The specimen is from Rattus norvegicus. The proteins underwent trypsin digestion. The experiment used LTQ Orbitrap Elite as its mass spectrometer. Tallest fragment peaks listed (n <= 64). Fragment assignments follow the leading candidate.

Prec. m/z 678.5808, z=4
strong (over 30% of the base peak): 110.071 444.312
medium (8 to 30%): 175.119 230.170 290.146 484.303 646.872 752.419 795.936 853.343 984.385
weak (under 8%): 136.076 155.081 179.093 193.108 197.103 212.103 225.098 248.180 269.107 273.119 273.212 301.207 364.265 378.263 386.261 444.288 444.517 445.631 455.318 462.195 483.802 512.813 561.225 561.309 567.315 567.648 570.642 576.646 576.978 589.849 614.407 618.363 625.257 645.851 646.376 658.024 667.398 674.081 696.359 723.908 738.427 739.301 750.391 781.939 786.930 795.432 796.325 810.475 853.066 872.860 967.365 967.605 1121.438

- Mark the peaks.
  175.119: y1 +R, 290.146: y2 +D, 462.195: y4 +GD, 625.257: y5 +Y, 739.301: y6 +N, 796.325: y7 +G, 853.343: y8 +G, 984.385: y9 +M, 1121.438: y10 +H, 561.225: y10^2, 872.860: y19^2, 301.207: b1 +(+229.16)-A, 378.263: b3^2 +PK(+229.16), 967.605: b5 +PD, 484.303: b5^2, 512.813: b6^2 +G, 589.849: b8^2 +PG, 618.363: b9^2 +G, 646.872: b10^2 +G, 723.908: b12^2 +PG, 752.419: b13^2 +G, 795.936: b14^2 +S, 576.646: b15^3 +H, 696.359: b19^3, 273.119: y2-17, 967.365: y9-17, 786.930: b14-18^2, 273.212: a1, 674.081: precursor-18^4, 155.081: internal GP, 197.103: internal SH-28, 212.103: internal GPG, 225.098: internal SH, 269.107: internal HM, 455.318: internal PK(+229.16), 667.398: internal PK(+229.16)PD, 110.071: immonium H, 136.076: immonium Y, 230.170: intact tag, 576.978: b15^3 M+1

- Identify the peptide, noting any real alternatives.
  (+229.16)-APK(+229.16)PDGPGGGPGGSHMGGNYGDDR
Reliability: firm, 99%

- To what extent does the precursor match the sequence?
  +0.6 ppm, based on a calculated m/z of 678.5804.

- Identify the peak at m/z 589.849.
  m/z: 589.849 | Ion: b8^2 | Description: the first 8 residues (APKPDGPG), charge 2+

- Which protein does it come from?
  RNA-binding protein FUS (Fus, F7FDP3), residues 442 to 465; it is shared, with other genes numbering 3.